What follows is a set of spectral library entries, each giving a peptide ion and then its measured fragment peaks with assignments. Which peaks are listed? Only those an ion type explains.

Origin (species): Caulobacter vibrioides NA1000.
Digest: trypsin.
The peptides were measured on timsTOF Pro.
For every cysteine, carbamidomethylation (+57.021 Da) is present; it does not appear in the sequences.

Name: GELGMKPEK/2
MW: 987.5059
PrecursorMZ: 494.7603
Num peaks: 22
258.146 8 y2-18
259.128 3 y2-17
260.143 3 int MK
300.158 2 b3
355.197 10 y3-18
357.173 4 b4
373.208 65 y3
392.723 3 y7-18^2
457.243 12 y8-18^2
483.286 5 y4-18
486.256 2 p-17^2
488.217 6 b5
501.301 26 y4
614.323 4 y5-18
632.339 14 y5
671.347 10 y6-18
689.365 100 y6
802.451 79 y7
824.396 2 b8-18
842.396 5 b8
913.484 6 y8-18
988.515 37 p
Estimated confidence: 99%

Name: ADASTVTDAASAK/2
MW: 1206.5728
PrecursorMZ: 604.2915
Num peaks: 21
258.107 5 b3
288.120 3 int TDA
305.181 7 y3
317.148 2 a4
327.130 10 b4-18
345.142 13 b4
376.220 7 y4
428.181 17 b5-18
446.190 7 b5
447.258 16 y5
527.246 11 b6-18
545.253 2 b6
562.285 20 y6
595.283 3 p-18^2
663.331 100 y7
762.399 59 y8
845.435 26 y9-18
863.446 56 y9
932.475 5 y10-18
950.476 42 y10
1021.512 16 y11
Estimated confidence: 99%